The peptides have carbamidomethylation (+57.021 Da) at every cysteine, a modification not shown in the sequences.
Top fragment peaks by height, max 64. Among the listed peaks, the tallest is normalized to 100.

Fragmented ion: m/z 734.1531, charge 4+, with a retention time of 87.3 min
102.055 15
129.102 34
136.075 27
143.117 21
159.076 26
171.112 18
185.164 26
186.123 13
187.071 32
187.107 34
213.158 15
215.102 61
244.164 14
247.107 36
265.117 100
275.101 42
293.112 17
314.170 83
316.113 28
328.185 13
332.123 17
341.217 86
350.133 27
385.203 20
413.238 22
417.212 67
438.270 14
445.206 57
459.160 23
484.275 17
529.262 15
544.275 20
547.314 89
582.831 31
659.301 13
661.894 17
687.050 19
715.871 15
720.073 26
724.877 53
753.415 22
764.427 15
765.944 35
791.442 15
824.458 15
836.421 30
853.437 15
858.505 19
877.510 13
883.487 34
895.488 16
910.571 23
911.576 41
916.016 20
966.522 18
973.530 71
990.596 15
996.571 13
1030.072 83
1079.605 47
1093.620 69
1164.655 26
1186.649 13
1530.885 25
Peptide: EYGLVDVVIDDGKPGLVAPLGEVKEPPK
How sure: almost certain
Close rivals: -
Modifications: none
Chemical formula: C134H217N31O42
Error: +1.2 ppm
Explained intensity: 75%
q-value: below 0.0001
Precursor neutral mass: 2932.583 Da
Residues whose order the peaks leave open: E1-Y2, D6-V7, G12-K13, P14-V17, G21-E25, P27-K28
Assignments: 102.055 = a1; 129.102 = y1-H2O; 136.075 = imm. Y; 159.076 = internal GE-CO; 171.112 = y3++; 185.164 = internal LV-CO; 186.123 = internal GK; 187.071 = internal GE; 187.107 = internal VD-CO; 213.158 = internal LV; 215.102 = internal VD; 244.164 = y2; 265.117 = a2; 275.101 = b2-H2O; 293.112 = b2; 314.170 = internal VDV; 328.185 = internal LVD; 332.123 = b3-H2O; 341.217 = y3; 350.133 = b3; 385.203 = internal GLVD; 413.238 = internal VDVV; 438.270 = internal PGLVA; 445.206 = b4-H2O; 544.275 = b5-H2O; 547.314 = y10++; 582.831 = y11++; 659.301 = b6-H2O; 687.050 = y20+++; 720.073 = y21+++; 765.944 = y15++; 791.442 = y23+++; 824.458 = y24+++; 858.505 = y17++; 883.487 = y8; 916.016 = y18++; 973.530 = y19++; 996.571 = y9; 1030.072 = y20++; 1079.605 = y21++; 1093.620 = y10; 1164.655 = y11; 1186.649 = y23++; 1530.885 = y15

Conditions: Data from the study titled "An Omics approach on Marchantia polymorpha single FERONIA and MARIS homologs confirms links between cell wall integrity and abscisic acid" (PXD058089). This sample is of Marchantia polymorpha origin. Experimental condition: run type: fraction series; material: thallus with rhizoids; pooled conditions: Tak-1, Tak-2, Mpfer-1, Mpmri-1; extract: strong cation exchange fractionation; fraction: SCX fraction 8. The digest was prepared with trypsin. Fragmentation by HCD; spectra measured on Q Exactive Plus.